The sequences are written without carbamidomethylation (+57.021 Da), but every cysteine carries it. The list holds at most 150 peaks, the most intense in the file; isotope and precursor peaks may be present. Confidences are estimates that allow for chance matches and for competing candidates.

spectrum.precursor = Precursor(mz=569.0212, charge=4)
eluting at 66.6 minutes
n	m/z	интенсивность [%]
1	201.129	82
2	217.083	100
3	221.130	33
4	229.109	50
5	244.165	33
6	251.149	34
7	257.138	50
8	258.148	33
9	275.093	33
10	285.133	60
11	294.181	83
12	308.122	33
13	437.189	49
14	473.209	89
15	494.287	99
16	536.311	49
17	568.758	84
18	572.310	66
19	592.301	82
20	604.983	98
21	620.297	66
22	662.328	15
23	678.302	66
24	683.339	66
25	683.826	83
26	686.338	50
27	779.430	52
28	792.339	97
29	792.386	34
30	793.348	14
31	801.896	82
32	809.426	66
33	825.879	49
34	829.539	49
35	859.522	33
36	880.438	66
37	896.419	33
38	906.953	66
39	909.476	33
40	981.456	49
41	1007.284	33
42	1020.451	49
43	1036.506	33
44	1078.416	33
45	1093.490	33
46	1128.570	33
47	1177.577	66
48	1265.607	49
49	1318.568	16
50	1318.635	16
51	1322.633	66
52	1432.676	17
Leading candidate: DTDEPLSHIHFTAEGEVTFK (60%); DTDEPISHIHFTAEGEVTFK (30%)
Leucine and isoleucine cannot be told apart here.
Neutral mass: 2272.056 Da
Matched peaks, taking the likeliest candidate: b2 at 217.083; y2 at 294.181; y16(3+) at 604.983; y18(3+) at 686.338; y7-17 at 792.386; y14(2+) at 801.896; b15(2+) at 825.879; y8 at 880.438; y16(2+) at 906.953; b18-18(2+) at 981.456; y10 at 1128.570; y11 at 1265.607

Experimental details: The sample was sourced from Oncorhynchus mykiss. Sample conditions: material: posterior intestinal mucosa; treatment: mock exposure (sterile tryptic soya broth); time: 3 days post exposure; extract: FASP tryptic digest. Digestion enzyme: trypsin. Instrument for these spectra: TripleTOF 5600.